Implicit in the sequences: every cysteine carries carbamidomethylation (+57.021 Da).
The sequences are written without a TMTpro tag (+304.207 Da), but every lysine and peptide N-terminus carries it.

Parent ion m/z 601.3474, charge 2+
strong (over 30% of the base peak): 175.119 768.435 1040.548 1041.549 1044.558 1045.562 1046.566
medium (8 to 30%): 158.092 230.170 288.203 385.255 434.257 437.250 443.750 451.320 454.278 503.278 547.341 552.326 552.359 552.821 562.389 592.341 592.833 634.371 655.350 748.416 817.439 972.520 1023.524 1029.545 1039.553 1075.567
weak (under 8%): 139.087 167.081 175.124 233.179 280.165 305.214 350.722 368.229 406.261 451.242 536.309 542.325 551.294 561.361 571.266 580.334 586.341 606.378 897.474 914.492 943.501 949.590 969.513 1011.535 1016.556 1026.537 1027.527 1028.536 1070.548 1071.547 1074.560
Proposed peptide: ELSNS[Dehydrated]PLR
Estimated probability: 90%
Lower-ranked matches: none in contention
Formula: C46[13C]7H89N13[15N]2O16 | Explained intensity: 29% | Bonds covered: 7 of 7 | Protein: Serine/arginine repetitive matrix protein 2 (SRRM2, Q9UQ35) | Species: Homo sapiens | Neutral mass: 1200.680 Da
Peaks accounted for: y1 at 175.12 | y7 at 768.44 | b4 at 748.42 | b1 at 434.26 | b5 at 817.44 | b3 at 634.37 | y4-NH3 at 437.25 | precursor-H2O++ at 592.34 | y1-NH3 at 158.09 | b2 at 547.34 | y4 at 454.28 | y6 at 655.35 | y2 at 288.20 | y3 at 385.26 | precursor-NH3++ at 592.83 | a1 at 406.26 | y3-NH3 at 368.23 | int. S[Dehydrated]PL at 280.17 | y5-NH3 at 551.29 | cleaved tag at 305.21 | b6 at 914.49 | a3 at 606.38

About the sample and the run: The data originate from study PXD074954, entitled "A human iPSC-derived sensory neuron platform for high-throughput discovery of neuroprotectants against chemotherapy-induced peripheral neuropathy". Organism(s): Homo sapiens. Conditions of this sample: run type: fraction series; extract: Fe-NTA phosphopeptide enrichment; fraction: 21. The proteins were cleaved with trypsin. Fragmentation was carried out by HCD, with Orbitrap Ascend as the instrument.